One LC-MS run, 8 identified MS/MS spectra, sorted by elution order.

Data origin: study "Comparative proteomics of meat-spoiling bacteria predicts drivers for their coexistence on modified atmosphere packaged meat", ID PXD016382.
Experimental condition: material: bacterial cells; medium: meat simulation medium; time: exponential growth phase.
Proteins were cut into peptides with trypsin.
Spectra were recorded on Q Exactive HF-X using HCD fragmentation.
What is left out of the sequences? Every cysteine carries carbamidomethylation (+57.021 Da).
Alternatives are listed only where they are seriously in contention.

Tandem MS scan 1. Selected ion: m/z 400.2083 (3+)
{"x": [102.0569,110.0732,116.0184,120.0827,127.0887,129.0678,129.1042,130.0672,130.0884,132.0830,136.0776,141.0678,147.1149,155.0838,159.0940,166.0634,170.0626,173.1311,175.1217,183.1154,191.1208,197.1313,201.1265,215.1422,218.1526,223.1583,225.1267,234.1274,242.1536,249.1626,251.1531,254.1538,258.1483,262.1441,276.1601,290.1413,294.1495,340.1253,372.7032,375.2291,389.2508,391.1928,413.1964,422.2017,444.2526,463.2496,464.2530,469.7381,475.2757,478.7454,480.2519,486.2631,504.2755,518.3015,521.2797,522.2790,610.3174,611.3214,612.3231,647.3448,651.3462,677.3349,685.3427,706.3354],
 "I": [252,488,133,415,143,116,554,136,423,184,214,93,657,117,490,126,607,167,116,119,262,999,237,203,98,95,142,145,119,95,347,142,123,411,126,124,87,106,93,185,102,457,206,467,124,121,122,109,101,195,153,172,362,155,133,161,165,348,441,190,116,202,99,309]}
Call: ELLHSDELDK
Certainty: 99%
Alternatives: none found
Fragment matches: y1 (147.1149), y2 (262.1441), y3 (375.2291), y4 (504.2755), y6 (706.3354), y7++ (422.2017), y8++ (478.7454), y1-H2O (129.1042), y1-NH3 (130.0884), y4-H2O (486.2631), y7-H2O++ (413.1964), y8-H2O++ (469.7381), b2-H2O (225.1267), b4-H2O (475.2757), b6-H2O (677.3349), a1 (102.0569), a2 (215.1422), imm(H) (110.0732)

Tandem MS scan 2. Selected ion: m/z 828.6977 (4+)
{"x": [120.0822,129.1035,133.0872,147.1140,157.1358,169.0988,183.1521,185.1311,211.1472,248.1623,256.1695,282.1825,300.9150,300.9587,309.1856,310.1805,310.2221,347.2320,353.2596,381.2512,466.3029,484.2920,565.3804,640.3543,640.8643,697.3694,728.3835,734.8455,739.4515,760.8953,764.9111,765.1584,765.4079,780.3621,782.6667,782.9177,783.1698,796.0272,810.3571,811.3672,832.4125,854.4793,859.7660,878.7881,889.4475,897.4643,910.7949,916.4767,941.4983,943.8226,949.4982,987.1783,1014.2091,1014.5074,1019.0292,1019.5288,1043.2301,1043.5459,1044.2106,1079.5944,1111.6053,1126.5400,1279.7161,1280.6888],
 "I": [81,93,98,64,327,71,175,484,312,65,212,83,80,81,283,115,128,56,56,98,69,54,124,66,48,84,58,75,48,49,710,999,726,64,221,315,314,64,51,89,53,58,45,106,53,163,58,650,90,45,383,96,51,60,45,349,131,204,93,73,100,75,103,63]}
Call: AIAPLVGGGGGGRPDMAQAGGKNPAGLSDALAHVTK
Certainty: 90%
Alternatives: none found
Fragment matches: y1 (147.1140), y2 (248.1623), y3 (347.2320), y4 (484.2920), y7 (739.4515), y8 (854.4793), y9 (941.4983), y11 (1111.6053), y13 (1279.7161), y13++ (640.3543), y14++ (697.3694), y21++ (1019.0292), y29+++ (897.4643), y30+++ (916.4767), y31+++ (949.4982), y32+++ (987.1783), y33+++ (1019.5288), y34+++ (1043.2301), y34++++ (782.6667), b2 (185.1311), b3 (256.1695), b5 (466.3029), b6 (565.3804), y1-H2O (129.1035), a2 (157.1358), internal IAP (282.1825), internal APLV (381.2512), y34++++ isotope (782.9177), y34++++ 2nd isotope (783.1698)

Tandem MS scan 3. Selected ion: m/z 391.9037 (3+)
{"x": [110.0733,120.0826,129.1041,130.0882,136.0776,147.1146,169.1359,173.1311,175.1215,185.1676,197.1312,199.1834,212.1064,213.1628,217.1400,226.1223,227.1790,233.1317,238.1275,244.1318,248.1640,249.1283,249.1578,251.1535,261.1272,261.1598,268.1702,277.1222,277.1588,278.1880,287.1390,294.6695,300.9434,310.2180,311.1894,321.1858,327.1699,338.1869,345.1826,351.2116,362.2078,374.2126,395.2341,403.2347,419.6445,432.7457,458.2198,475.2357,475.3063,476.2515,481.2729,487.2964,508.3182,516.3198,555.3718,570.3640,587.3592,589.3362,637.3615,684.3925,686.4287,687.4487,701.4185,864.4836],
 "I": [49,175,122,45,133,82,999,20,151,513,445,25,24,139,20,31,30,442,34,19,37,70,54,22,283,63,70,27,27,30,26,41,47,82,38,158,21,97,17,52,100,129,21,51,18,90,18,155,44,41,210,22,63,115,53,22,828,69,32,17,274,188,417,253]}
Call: VLPYLLHYR
Certainty: 99%
Alternatives: none found
Fragment matches: y1 (175.1215), y2 (338.1869), y3++ (238.1275), y4++ (294.6695), y5 (701.4185), y5++ (351.2116), y6 (864.4836), y6++ (432.7457), y7++ (481.2729), y7+++ (321.1858), b2 (213.1628), b3 (310.2180), y3-NH3 (458.2198), y5-NH3 (684.3925), a2 (185.1676), internal LPY (374.2126), internal LPYL (487.2964), imm(H) (110.0733), imm(Y) (136.0776)

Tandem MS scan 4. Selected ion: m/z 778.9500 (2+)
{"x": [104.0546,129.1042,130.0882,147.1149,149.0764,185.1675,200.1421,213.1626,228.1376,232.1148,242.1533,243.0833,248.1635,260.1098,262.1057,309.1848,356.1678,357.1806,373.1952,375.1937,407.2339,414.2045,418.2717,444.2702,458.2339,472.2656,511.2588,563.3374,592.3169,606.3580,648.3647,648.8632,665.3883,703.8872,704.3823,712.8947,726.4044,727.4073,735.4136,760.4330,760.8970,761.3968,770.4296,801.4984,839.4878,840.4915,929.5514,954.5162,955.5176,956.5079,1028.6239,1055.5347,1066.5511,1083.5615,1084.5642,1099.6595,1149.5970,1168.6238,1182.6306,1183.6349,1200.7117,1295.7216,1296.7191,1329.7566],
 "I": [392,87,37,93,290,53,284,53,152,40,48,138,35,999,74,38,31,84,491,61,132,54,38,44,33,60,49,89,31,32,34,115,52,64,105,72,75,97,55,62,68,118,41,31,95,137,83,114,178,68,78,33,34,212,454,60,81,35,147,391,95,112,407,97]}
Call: NIETAVQELNGLKK
Certainty: 90%
Alternatives: none found
Fragment matches: y1 (147.1149), y7 (801.4984), y8 (929.5514), y9 (1028.6239), y10 (1099.6595), y11 (1200.7117), y12 (1329.7566), y12++ (665.3883), b2 (228.1376), b3 (357.1806), b4 (458.2339), y1-H2O (129.1042), y1-NH3 (130.0882), b5-H2O (511.2588), a2 (200.1421), parent-NH3++ (770.4296)
Another precursor seems to contribute: MQLVEDLYRPYK (2+, m/z 777.91): b2 (260.1098), b3 (373.1952), y3 (407.2339), b4 (472.2656), y4 (563.3374), y5 (726.4044), y6 (839.4878), y7 (954.5162), y8 (1083.5615), y9 (1182.6306), y10 (1295.7216)

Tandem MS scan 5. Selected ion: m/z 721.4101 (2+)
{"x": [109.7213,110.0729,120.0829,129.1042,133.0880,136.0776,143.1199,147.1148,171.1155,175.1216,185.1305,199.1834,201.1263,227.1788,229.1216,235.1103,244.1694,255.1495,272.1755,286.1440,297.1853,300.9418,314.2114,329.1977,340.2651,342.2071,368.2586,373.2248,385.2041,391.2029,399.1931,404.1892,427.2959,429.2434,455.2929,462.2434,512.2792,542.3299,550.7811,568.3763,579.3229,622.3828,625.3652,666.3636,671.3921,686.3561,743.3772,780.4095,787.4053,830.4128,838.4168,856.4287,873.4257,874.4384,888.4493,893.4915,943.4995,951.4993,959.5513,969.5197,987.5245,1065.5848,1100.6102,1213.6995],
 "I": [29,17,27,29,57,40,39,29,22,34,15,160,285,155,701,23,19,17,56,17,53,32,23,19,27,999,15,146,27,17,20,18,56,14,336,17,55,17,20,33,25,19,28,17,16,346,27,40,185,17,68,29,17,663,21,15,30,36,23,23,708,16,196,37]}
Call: DILIISTPTDTPR
Certainty: 99%
Alternatives: none found
Fragment matches: y1 (175.1216), y2 (272.1755), y3 (373.2248), y6 (686.3561), y7 (787.4053), y8 (874.4384), y9 (987.5245), y10 (1100.6102), y11 (1213.6995), b2 (229.1216), b3 (342.2071), b4 (455.2929), b5 (568.3763), y2-NH3 (255.1495), y7-H2O++ (385.2041), y8-H2O (856.4287), y9-H2O (969.5197), a2 (201.1263), a3 (314.2114), a4 (427.2959), internal IL-CO (199.1834), internal IL (227.1788), internal STP (286.1440), internal ILI (340.2651)

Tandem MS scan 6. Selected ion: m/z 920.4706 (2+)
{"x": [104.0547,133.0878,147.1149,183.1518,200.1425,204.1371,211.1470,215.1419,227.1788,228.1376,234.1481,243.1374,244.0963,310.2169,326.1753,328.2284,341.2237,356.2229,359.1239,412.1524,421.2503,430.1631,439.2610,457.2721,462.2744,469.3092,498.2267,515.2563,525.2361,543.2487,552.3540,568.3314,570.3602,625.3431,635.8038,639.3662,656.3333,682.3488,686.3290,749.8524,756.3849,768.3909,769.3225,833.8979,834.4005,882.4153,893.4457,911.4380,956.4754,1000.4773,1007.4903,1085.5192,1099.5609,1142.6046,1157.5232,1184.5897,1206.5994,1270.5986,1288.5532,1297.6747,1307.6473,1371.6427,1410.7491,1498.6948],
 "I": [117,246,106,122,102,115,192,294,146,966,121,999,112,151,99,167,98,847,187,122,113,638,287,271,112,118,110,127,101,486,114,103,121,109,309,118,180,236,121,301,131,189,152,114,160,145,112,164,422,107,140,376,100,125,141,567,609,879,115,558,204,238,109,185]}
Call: DGADAIIVEGMEAGGHIGK
Certainty: 90%
Alternatives: none found
Fragment matches: y1 (147.1149), y2 (204.1371), y6 (568.3314), y7 (639.3662), y10 (956.4754), y11 (1085.5192), y12 (1184.5897), y13 (1297.6747), y14 (1410.7491), b3 (244.0963), b4 (359.1239), b5 (430.1631), b6 (543.2487), b7 (656.3333), b5-H2O (412.1524), b6-H2O (525.2361), a6 (515.2563), imm(M) (104.0547)

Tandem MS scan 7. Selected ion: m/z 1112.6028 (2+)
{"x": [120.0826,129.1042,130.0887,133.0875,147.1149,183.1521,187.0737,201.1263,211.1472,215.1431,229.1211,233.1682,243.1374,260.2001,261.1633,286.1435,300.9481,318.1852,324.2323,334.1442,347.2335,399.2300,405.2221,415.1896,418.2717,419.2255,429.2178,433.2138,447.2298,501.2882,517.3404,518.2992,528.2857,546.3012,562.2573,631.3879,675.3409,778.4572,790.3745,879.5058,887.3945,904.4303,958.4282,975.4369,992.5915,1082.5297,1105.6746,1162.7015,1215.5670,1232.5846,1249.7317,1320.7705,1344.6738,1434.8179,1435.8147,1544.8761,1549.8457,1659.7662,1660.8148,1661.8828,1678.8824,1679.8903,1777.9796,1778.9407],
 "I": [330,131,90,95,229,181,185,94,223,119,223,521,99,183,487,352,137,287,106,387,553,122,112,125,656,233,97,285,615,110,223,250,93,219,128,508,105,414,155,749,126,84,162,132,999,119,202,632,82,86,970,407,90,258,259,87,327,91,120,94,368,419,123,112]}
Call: LFGEVEDNASGILTFNVASLK
Certainty: 90%
Alternatives: none found
Fragment matches: y1 (147.1149), y2 (260.2001), y3 (347.2335), y4 (418.2717), y5 (517.3404), y6 (631.3879), y7 (778.4572), y8 (879.5058), y9 (992.5915), y10 (1105.6746), y11 (1162.7015), y12 (1249.7317), y13 (1320.7705), y14 (1434.8179), y15 (1549.8457), y16 (1678.8824), b2 (261.1633), b3 (318.1852), b4 (447.2298), b5 (546.3012), b6 (675.3409), b7 (790.3745), b12 (1232.5846), y1-H2O (129.1042), y1-NH3 (130.0887), b4-H2O (429.2178), b5-H2O (528.2857), b8-NH3 (887.3945), b9-NH3 (958.4282), b12-NH3 (1215.5670), a2 (233.1682), internal GE (187.0737), internal SL (201.1263), internal LT (215.1431), internal EV (229.1211), internal GEV (286.1435), internal FGE (334.1442), internal GEVE (415.1896), internal FGEV (433.2138), imm(F) (120.0826), y14 isotope (1435.8147), y16 isotope (1679.8903)

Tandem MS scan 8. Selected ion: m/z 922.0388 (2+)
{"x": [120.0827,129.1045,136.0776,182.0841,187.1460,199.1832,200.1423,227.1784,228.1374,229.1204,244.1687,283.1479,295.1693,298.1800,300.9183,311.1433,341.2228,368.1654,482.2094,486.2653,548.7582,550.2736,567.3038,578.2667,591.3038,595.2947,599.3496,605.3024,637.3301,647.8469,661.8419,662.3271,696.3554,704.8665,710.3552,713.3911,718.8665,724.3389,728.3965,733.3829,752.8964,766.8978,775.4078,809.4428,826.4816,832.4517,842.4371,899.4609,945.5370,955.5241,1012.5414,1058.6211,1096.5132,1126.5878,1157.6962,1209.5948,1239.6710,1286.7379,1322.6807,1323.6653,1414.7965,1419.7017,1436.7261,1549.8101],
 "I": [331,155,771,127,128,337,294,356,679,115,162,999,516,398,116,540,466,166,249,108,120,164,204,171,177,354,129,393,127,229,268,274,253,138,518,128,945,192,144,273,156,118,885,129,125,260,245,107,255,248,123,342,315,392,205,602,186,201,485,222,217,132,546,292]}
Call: LTTIQEVLLVTTSEAPK
Certainty: 90%
Alternatives: none found
Fragment matches: y2 (244.1687), y7 (733.3829), y8 (832.4517), y9 (945.5370), y10 (1058.6211), y11 (1157.6962), y12 (1286.7379), y13 (1414.7965), y1-H2O (129.1045), b3-H2O (298.1800), a2 (187.1460)
Another precursor seems to contribute: YFGNIEKEDLLNLIY (2+, m/z 922.49): y1 (182.0841), y2 (295.1693), b2 (311.1433), b3 (368.1654), b4 (482.2094), b5 (595.2947), b6 (724.3389), b9 (1096.5132), b10 (1209.5948), b11 (1322.6807), b12 (1436.7261), b13 (1549.8101)